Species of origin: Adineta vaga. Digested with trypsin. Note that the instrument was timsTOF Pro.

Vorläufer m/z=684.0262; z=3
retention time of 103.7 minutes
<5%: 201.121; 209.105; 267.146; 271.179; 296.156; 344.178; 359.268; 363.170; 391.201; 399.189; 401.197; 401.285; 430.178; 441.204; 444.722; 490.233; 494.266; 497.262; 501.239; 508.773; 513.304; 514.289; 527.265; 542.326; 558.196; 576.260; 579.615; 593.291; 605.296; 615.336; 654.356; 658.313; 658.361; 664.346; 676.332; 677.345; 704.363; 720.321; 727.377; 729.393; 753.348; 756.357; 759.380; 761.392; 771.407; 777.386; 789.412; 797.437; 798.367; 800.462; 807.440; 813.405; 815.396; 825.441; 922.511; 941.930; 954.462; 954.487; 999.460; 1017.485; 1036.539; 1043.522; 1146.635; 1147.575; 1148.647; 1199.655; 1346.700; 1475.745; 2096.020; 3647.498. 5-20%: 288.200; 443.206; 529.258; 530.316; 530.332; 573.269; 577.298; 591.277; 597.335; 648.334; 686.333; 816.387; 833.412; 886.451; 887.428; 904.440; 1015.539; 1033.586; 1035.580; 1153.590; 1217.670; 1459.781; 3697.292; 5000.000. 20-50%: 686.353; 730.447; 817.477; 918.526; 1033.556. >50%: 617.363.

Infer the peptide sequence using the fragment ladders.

The precursor is at m/z 684.0262, its charge is 3+, and its neutral mass is 2049.057 Da.

y series (read from the C-terminus; start 19.018, water plus a proton):
y2 288.200: +269.182 = a gap that fits L/I + R (order open)
y3 401.285: +113.085 = L/I
y4 530.332: +129.047 = E
y5 617.363: +87.031 = S
y6 730.447: +113.084 = L/I
y7 817.477: +87.030 = S
y8 918.526: +101.049 = T
y9 1033.556: +115.030 = D
y10 1146.635: +113.079 = L/I
y11 1217.670: +71.035 = A
y12 1346.700: +129.030 = E
y13 1459.781: +113.081 = L/I
The whole peptide (MH+) lies 590.28 above the last y ion, matching a gap, left open

The b series is read from the N-terminus and starts from a proton (1.007):
b(n) 490.233: +489.226 = a gap, left open
b(n) 591.277: +101.044 = T
b(n) 704.363: +113.086 = L/I
b(n) 833.412: +129.049 = E
b(n) 904.440: +71.028 = A

Partial sequence: {489.226}TLEALDTSLSEL{269.182}. Each L may be isoleucine.

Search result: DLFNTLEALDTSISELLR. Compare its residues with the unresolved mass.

Gap 489.226 -> DLFN (489.222)
Gap 269.182 -> LR (269.185)
Whole peptide: calculated 2049.063 Da, measured 2049.057.

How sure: 0.99
Explained peaks:
201.121  a2
271.179  y2-NH3
288.200  y2
401.285  y3
490.233  b4
508.773  y9-NH3^2+
513.304  y4-NH3
530.332  y4
573.269  b5-H2O
591.277  b5
617.363  y5
686.353  b6-H2O
704.363  b6
730.447  y6
800.462  y7-NH3
815.396  b7-H2O
816.387  b7-NH3
817.477  y7
833.412  b7
887.428  b8-NH3
904.440  b8
918.526  y8
1015.539  y9-H2O
1033.556  y9
1146.635  y10
1199.655  y11-H2O
1217.670  y11
1346.700  y12
1459.781  y13